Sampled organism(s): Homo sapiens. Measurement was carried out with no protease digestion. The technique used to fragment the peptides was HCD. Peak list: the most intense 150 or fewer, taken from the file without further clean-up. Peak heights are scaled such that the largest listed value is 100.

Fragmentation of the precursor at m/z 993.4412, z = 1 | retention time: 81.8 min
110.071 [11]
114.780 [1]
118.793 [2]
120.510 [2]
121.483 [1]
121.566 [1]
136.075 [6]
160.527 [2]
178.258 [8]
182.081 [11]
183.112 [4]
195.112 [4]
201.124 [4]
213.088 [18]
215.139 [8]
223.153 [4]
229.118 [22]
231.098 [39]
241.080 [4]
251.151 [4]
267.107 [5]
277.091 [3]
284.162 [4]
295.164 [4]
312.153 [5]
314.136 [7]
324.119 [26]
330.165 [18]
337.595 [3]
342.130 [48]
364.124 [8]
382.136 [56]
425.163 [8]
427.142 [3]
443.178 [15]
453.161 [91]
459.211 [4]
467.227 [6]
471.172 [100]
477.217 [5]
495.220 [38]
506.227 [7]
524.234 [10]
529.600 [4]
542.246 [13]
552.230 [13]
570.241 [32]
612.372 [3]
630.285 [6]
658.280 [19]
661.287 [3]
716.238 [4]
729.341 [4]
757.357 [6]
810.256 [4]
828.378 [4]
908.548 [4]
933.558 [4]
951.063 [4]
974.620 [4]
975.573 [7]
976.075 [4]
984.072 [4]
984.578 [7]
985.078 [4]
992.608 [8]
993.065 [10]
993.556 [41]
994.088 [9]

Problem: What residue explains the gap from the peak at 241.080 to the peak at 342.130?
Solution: The observed gap, 101.050, agrees with the residue mass of threonine (T), 101.048.

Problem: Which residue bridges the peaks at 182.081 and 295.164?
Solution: The gap is 113.083, which matches leucine or isoleucine (L/I), residue mass 113.084.

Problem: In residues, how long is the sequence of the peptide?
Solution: 8 residues.

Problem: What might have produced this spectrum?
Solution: [Gln->pyro-Glu]-QETEVELY
ID confidence: 99%

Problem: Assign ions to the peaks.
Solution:
mz,ion
182.081,y1
295.164,y2
241.080,b2
342.130,b3
471.172,b4
570.241,b5
453.161,b4-H2O
552.230,b5-H2O
213.088,a2
314.136,a3
443.178,a4
542.246,a5
201.124,EV-CO internal
229.118,EV internal
231.098,ET internal
312.153,TEV-H2O internal
330.165,TEV internal
459.211,ETEV internal
136.075,Y immonium